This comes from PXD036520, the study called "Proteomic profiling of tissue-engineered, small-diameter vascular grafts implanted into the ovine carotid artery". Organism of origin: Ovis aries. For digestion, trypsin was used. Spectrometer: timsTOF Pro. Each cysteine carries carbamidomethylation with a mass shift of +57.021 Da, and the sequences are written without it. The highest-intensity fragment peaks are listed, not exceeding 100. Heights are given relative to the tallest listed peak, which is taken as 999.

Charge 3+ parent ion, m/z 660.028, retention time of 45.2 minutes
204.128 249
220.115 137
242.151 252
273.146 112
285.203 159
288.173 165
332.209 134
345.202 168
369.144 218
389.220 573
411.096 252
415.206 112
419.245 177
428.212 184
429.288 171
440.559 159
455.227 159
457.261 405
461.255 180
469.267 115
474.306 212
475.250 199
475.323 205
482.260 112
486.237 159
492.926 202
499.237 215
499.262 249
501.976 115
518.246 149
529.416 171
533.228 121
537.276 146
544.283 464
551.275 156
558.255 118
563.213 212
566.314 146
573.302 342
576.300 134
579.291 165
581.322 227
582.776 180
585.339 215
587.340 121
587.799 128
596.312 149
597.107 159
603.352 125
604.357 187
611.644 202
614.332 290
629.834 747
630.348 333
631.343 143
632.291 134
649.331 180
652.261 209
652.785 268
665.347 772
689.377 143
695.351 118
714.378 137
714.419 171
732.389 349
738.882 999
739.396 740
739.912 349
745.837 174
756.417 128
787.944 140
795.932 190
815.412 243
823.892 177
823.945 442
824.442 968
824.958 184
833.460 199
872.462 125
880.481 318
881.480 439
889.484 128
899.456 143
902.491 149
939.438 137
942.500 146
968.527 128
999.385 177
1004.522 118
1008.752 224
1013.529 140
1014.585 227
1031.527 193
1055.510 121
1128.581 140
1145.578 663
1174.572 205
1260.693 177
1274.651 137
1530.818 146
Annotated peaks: internal-ALG = 242.151, b_4 = 389.220, internal-AINE = 428.212, y_5 = 475.250, y_11²⁺ = 573.302, y_6-H2O = 585.339, y_6 = 603.352, y_12²⁺ = 629.834, y_13²⁺ = 665.347, y_7-H2O = 714.378, y_7 = 732.389, y_14²⁺ = 738.882, y_16-NH3²⁺ = 815.412, y_16²⁺ = 823.945, y_17²⁺ = 880.481, y_9 = 902.491, y_10-H2O = 1013.529, y_10 = 1031.527, y_11 = 1145.578
What it could be:
1. FALGIFAINEAVEKGDVGK (confidence 99%)
Modified residues: none
Elemental formula: C91H144N22O27
Bonds covered: 12 of 18
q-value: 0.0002
From protein: IQ motif containing GTPase activating protein 1 (IQGAP1, A0AC11C1R8)
Position in protein: 623-641
Neutral mass: 1977.062 Da
Residues the ladder does not order: F1-A2, A11-V12, G15-K19